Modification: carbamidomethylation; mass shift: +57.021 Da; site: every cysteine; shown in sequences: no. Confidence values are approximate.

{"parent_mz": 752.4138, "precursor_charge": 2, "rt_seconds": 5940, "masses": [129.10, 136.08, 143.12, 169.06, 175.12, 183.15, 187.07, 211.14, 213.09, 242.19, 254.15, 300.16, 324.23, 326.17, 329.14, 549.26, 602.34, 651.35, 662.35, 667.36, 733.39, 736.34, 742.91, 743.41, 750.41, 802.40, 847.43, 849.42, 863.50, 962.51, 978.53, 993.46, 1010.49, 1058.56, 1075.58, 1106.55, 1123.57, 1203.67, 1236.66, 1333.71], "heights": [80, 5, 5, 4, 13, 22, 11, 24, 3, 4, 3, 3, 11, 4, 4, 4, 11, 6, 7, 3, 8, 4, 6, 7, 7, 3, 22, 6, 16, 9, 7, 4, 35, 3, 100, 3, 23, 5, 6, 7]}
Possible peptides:
#1 AVPLLYNALTSGER - confident
Mods: none | Chemical formula: C67H110N18O21 | Monoisotopic mass: 1502.8093 Da | Precursor mass error: +2.5 ppm | Cleavages seen: 9 of 13 | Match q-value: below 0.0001 | Protein's organism: Helicobacter cinaedi
Matched peaks:
136.08	Imm-Y
143.12	a2+
175.12	y1+
324.23	int PLL
549.26	y5+
662.35	y6+
667.36	y12++
733.39	y7+
743.41	precursor-H2O++
847.43	y8+
993.46	y9-NH3+
1010.49	y9+
1106.55	y10-NH3+
1123.57	y10+
1236.66	y11+
1333.71	y12+

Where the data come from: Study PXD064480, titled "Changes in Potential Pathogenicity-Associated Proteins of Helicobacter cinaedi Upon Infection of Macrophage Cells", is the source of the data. The sample comes from Helicobacter cinaedi CCUG 18818 = ATCC BAA-847. The proteins were cleaved with trypsin. The measurements were made on Q Exactive HF.